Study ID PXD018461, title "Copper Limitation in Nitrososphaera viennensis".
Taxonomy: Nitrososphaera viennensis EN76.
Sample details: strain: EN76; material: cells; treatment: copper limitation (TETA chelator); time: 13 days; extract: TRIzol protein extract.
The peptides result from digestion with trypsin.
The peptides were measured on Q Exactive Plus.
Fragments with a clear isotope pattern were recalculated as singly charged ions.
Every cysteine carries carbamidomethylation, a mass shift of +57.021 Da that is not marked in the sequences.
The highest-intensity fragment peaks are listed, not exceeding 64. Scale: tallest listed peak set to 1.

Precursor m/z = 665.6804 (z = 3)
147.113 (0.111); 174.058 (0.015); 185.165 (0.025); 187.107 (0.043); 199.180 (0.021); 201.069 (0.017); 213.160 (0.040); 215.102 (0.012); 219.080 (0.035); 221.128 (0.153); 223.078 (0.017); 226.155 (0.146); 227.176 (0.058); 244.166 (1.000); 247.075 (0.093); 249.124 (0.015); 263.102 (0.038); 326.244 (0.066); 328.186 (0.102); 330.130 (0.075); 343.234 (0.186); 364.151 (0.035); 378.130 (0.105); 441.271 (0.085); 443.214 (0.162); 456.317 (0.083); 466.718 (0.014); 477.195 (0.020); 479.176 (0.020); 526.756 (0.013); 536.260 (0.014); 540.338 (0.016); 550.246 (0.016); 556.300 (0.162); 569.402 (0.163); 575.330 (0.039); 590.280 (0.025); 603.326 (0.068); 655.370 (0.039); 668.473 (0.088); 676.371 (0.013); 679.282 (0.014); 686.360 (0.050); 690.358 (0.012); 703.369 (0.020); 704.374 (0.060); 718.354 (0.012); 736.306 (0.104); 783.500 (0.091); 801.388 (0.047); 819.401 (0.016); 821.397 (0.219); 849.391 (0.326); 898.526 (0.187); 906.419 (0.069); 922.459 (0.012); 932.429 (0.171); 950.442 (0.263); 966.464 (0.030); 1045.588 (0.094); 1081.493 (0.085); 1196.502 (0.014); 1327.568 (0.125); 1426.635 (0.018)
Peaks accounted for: {"147.113": "y1", "185.165": "int VL-CO", "187.107": "int DV-CO", "199.180": "int LL-CO", "213.160": "int VL", "215.102": "int DV", "219.080": "a2", "221.128": "int TF-CO", "226.155": "y2-H2O", "227.176": "int LL", "244.166": "y2", "247.075": "b2", "249.124": "int TF", "263.102": "int DF", "326.244": "int VLL", "328.186": "int DVL", "330.130": "int DDV", "343.234": "y3", "364.151": "int TFD", "378.130": "int FDD", "441.271": "int DVLL", "443.214": "int DDVL", "456.317": "y4", "466.718": "b8-H2O++", "477.195": "int FDDV", "479.176": "int TFDD", "550.246": "b4", "569.402": "y5", "668.473": "y6", "679.282": "b5", "736.306": "b6", "783.500": "y7", "821.397": "a7", "849.391": "b7", "898.526": "y8", "932.429": "b8-H2O", "950.442": "b8", "1045.588": "y9", "1327.568": "b11", "1426.635": "b12"}
Assignment: MDFREGLTFDDVLLVPK - 99%
Modified residues: none
Chemical formula: C91H143N21O27S
Theoretical neutral mass: 1994.0183 Da
Share of listed intensity explained: 84%
Bond coverage: 14 of 16